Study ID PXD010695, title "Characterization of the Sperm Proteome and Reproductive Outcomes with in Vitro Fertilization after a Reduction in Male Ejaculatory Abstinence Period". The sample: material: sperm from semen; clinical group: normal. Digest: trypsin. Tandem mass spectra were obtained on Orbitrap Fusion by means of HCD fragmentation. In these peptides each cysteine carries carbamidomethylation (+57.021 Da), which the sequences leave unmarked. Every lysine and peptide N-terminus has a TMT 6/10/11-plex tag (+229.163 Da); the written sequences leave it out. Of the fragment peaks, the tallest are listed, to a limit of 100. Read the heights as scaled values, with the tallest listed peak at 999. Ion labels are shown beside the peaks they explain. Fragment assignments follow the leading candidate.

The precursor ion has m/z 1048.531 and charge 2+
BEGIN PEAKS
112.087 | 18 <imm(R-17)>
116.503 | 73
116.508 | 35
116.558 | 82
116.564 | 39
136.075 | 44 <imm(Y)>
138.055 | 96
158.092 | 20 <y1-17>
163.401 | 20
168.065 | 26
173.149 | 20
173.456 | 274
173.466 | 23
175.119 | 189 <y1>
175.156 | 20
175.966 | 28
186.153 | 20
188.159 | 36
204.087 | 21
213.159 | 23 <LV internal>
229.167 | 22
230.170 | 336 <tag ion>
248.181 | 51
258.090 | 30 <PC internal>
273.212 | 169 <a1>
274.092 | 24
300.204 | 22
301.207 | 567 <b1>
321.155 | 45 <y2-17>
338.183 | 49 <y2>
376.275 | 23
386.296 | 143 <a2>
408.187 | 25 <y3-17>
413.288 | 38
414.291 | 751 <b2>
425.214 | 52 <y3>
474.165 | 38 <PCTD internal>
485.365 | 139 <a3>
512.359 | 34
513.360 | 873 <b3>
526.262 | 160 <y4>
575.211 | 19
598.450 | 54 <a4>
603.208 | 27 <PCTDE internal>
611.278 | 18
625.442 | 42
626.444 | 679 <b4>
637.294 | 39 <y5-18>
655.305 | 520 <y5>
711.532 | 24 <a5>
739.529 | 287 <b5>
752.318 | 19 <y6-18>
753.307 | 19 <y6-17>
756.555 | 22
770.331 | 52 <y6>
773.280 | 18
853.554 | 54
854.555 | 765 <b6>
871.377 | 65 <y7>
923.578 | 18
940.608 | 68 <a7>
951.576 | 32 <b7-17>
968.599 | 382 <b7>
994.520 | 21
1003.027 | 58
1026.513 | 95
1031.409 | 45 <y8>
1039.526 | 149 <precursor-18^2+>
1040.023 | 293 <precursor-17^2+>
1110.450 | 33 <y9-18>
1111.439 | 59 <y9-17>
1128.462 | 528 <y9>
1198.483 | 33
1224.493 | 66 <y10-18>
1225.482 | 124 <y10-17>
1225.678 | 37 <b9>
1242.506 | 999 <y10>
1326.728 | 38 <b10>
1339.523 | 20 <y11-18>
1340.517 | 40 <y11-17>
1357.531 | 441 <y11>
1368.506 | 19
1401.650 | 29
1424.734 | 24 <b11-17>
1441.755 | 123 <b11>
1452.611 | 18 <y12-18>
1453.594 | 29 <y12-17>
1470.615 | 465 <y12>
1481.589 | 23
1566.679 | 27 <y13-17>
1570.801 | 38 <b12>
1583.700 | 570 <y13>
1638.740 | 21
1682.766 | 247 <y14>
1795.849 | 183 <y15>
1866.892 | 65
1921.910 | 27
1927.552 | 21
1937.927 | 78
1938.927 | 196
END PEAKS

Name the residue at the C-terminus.
Arginine, symbol R.

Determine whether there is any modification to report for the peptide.
Negative.

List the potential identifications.
ALVLLDNPCTDETSYR (99%)

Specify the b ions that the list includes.
b1, b2, b3, b4, b5, b6, b7, b9, b10, b11 and b12.

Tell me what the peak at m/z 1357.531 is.
What appears at m/z 1357.531 is y11, namely the last 11 residues (DNPCTDETSYR), charge 1+.

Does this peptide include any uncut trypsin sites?
The peptide contains none.